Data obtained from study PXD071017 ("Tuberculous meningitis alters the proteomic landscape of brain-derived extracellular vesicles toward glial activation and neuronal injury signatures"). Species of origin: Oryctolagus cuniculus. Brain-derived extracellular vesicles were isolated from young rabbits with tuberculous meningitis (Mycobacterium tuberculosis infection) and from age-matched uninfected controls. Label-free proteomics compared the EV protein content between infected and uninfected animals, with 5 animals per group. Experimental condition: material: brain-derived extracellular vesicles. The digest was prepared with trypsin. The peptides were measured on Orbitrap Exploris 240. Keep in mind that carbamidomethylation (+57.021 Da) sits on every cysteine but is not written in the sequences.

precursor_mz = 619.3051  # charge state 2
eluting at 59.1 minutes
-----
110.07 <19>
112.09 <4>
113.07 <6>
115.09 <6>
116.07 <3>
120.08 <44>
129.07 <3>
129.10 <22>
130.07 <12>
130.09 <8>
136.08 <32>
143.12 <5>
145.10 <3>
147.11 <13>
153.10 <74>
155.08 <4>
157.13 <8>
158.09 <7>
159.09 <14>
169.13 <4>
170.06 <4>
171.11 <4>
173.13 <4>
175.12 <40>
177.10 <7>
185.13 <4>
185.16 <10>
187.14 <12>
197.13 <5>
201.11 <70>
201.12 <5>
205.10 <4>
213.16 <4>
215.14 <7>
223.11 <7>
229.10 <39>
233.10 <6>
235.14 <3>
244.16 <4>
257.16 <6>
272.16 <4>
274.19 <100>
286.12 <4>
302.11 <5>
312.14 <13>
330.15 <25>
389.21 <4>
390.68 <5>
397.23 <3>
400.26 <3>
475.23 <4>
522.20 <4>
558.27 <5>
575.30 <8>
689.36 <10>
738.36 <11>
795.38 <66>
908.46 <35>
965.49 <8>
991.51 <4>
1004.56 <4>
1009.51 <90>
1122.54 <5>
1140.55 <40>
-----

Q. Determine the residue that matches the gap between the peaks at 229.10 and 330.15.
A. The interval measures 101.05 and matches threonine (T), residue mass 101.05.

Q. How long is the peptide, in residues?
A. 10 amino acid residues.

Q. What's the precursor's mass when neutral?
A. First m/z − 1.00728, then × 2: 1236.596 Da.

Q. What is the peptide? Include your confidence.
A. PMTLGYWDVR
Certainty: high
Could also be: none in contention

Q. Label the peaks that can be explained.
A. immonium R-NH3 = 112.09 | immonium Y = 136.08 | int. LG-CO = 143.12 | y1-NH3+ = 158.09 | immonium W = 159.09 | int. LG = 171.11 | y1+ = 175.12 | int. TL-CO = 187.14 | int. TL-H2O = 197.13 | a2+ = 201.11 | int. MT-CO = 205.10 | int. TL = 215.14 | b2+ = 229.10 | int. MT = 233.10 | y2-NH3+ = 257.16 | int. TLG = 272.16 | y2+ = 274.19 | int. WD = 302.11 | b3-H2O+ = 312.14 | b3+ = 330.15 | y3+ = 389.21 | int. GYWD = 522.20 | y4-NH3+ = 558.27 | y4+ = 575.30 | y5+ = 738.36 | y6+ = 795.38 | y7+ = 908.46 | y8-H2O+ = 991.51 | y8+ = 1009.51 | y9-H2O+ = 1122.54 | y9+ = 1140.55

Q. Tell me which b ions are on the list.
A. b2 and b3.

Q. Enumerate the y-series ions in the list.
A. y1, y2, y3, y4, y5, y6, y7, y8 and y9.